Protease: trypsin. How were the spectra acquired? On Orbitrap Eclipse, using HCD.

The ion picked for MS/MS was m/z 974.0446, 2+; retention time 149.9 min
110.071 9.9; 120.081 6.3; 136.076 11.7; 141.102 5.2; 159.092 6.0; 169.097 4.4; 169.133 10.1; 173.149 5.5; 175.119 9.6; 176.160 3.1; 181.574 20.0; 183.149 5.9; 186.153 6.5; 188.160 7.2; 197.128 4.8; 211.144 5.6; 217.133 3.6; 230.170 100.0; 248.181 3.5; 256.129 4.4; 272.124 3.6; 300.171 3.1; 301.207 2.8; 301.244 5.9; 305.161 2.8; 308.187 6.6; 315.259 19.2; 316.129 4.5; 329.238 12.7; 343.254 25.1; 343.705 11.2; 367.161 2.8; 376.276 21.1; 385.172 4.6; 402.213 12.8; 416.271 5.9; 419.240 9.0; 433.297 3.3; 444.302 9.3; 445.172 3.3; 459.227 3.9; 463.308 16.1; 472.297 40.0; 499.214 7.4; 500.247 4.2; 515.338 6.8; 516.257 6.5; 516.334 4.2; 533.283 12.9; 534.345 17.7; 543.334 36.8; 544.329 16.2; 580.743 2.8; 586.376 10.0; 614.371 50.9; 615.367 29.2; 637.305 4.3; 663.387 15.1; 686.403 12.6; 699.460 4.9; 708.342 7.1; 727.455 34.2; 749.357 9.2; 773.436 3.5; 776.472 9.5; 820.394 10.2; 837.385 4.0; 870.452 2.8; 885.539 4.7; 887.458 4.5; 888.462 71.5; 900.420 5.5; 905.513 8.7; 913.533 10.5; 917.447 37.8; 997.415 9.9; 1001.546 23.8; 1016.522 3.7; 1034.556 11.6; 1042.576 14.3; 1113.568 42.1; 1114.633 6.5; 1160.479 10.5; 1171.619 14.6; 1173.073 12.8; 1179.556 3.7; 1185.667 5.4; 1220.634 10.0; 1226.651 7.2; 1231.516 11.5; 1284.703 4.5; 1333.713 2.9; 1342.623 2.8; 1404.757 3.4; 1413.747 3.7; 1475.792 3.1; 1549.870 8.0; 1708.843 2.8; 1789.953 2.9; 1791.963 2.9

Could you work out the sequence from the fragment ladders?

For the precursor at m/z 974.0446 in charge state 2+, the neutral mass is 1946.075 Da.

From a start of water plus a proton (19.018), the y ions read from the C-terminal end:
y1 376.276: +357.258 = K(+229.16)
y2 463.308: +87.032 = S
y3 534.345: +71.037 = A
y4 663.387: +129.042 = E
y5 776.472: +113.085 = L/I
y6 905.513: +129.041 = E
y7 1034.556: +129.043 = E
y8 1220.634: +186.078 = W
y9 1333.713: +113.079 = L/I
y10 1404.757: +71.044 = A
y11 1475.792: +71.035 = A
Last y ion to MH+: 471.29 = possibly E + L/I, after taking off the terminal +229.16 (order not shown)

Here is the b series, read from the N-terminus and starting from a proton (1.007):
b1 343.254: +342.247 = L/I with the terminal +229.16
b2 472.297: +129.043 = E
b3 543.334: +71.037 = A
b4 614.371: +71.037 = A
b5 727.455: +113.084 = L/I
b6 913.533: +186.078 = W
b7 1042.576: +129.043 = E
b8 1171.619: +129.043 = E
b9 1284.703: +113.084 = L/I
b10 1413.747: +129.044 = E
What remains between the final b ion and the whole peptide (MH+, less water)? 515.32 = a gap that this step does not resolve

It matches [+229.1629]-IEAALWEEIEASK[+229.1629], which is 1946.077 Da by calculation. The mass differences alone cannot distinguish L from I.

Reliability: high
Fragment assignments:
- 230.170: tag ion
- 614.371: b4
- 472.297: b2
- 543.334: b3
- 727.455: b5
- 343.254: b1
- 376.276: y1
- 315.259: a1
- 534.345: y3
- 463.308: y2
- 663.387: y4
- 1171.619: b8
- 1042.576: b7
- 1034.556: y7
- 913.533: b6
- 1220.634: y8
- 586.376: a4
- 776.472: y5
- 444.302: a2
- 905.513: y6
- 515.338: a3
- 159.092: W immonium
- 699.460: a5
- 885.539: a6
- 1284.703: b9
- 516.334: y3-H2O
- 500.247: int ALWE
- 1413.747: b10
- 272.124: int EAA
- 1404.757: y10
- 445.172: int WEE
- 1475.792: y11
- 1333.713: y9
Likely also present: [+229.1629]-VSQAASDLLAYC[+57.0215]EAHVREDPLIIPVPASENPFR, charge 4, m/z 974.26; its peaks: y1 175.119, b2 416.271, y3 419.240, y4 533.283, b3 544.329, b4 615.367, b5 686.403, y6 749.357, b6 773.436, y7 820.394, b7 888.462, y8 917.447, b8 1001.546, y9 1016.522, y10 1113.568, b9 1114.633, b10 1185.667, y11 1226.651, y14 1549.870, b14 1708.843